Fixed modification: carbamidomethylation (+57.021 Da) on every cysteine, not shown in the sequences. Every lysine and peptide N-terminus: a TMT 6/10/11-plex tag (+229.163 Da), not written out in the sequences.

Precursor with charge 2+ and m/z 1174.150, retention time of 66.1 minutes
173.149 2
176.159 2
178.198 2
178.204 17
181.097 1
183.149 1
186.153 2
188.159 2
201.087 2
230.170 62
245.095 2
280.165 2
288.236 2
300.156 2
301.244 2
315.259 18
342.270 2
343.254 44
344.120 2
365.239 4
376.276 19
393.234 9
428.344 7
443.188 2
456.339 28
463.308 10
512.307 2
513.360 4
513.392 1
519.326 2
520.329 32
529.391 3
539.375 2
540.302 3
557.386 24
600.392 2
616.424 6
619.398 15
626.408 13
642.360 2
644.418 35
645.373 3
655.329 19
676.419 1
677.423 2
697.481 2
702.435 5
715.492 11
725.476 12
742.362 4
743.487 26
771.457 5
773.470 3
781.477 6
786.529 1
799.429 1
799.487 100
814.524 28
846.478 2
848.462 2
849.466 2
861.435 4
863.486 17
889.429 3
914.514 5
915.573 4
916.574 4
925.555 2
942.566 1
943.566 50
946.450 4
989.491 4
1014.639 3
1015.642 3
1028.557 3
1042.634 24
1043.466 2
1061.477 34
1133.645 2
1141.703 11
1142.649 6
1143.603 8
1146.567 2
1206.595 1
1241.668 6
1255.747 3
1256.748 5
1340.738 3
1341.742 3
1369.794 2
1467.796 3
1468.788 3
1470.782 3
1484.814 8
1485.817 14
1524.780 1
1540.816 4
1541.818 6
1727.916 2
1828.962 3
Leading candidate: LITSVAEVVNNDPM(+15.99)VGSK (99%)
PTMs: oxidation on M14; Molecular formula: C96[13C]8H177N23[15N]2O33S; Calculated mass: 2346.2870 Da; Explained intensity: 77%
Marked peaks: y1 (376.276), y2 (463.308), y3 (520.329), y4 (619.398), y6 (863.486), y9 (1206.595), b1 (343.254), b2 (456.339), b3 (557.386), b4 (644.418), b5 (743.487), b6 (814.524), b7 (943.566), b8 (1042.634), b9 (1141.703), b10 (1255.747), b11 (1369.794), b12 (1484.814), y5-CH4SO (702.435), y6-CH4SO (799.487), y7-CH4SO (914.514), y8-CH4SO (1028.557), y10-CH4SO (1241.668), y11-CH4SO (1340.738), y13-CH4SO (1540.816), b3-H2O (539.375), b4-H2O (626.408), b5-H2O (725.476), b7-H2O (925.555), b12-NH3 (1467.796), a1 (315.259), a2 (428.344), a3 (529.391), a4 (616.424), a5 (715.492), a6 (786.529), a7 (915.573), a8 (1014.639), int(AE) (201.087), int(PM(+15.99)) (245.095), int(VAE) (300.156), int(NND) (344.120), int(VNND) (443.188), whole tag (230.170), a7 iso1 (916.574), a8 iso1 (1015.642), y11-CH4SO iso1 (1341.742), b12-NH3 iso1 (1468.788), b12 iso1 (1485.817), y13-CH4SO iso1 (1541.818)

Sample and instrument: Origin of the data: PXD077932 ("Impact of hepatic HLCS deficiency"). Taxonomy: Mus musculus. Recorded for this sample: run type: fraction series; material: liver; genotype: Hlcs floxed; time: 24 h fasted; tmt mix: eGFP-injected control and iCre-injected Hlcs liver knockout; fraction: 8. Digestion was done with trypsin. Fragment spectra were generated by HCD and measured on Orbitrap Fusion Lumos.